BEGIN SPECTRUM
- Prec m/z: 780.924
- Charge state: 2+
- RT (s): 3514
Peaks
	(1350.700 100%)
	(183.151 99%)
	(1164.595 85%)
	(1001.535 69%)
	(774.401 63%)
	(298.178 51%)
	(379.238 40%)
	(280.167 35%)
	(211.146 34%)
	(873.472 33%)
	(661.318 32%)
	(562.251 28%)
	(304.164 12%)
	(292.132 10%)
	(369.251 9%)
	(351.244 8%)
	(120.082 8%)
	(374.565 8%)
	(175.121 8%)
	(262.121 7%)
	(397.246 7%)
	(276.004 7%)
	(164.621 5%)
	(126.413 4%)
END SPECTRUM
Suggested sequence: PISVYQVIVEEER
ID confidence: very high, 99%
Lower-ranked matches: none found
Chemical formula: C70H113N17O23 | Explained intensity: 94% | Cleavages seen: 10 of 12 | Source protein: Receptor-type tyrosine-protein phosphatase U (PTPRU, Q92729) | Position in protein: 621-633 | Taxon: Homo sapiens | Order not fixed by the main ion series: P1-I2
Peak identities: 175.121 y1, 183.151 a2, 211.146 b2, 280.167 b3-H2O, 292.132 int YQ, 298.178 b3, 304.164 y2, 369.251 a4, 379.238 b4-H2O, 397.246 b4, 562.251 y4, 661.318 y5, 774.401 y6, 873.472 y7, 1001.535 y8, 1164.595 y9, 1350.700 y11

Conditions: The specimen is from Homo sapiens. MS/MS fragmentation: HCD.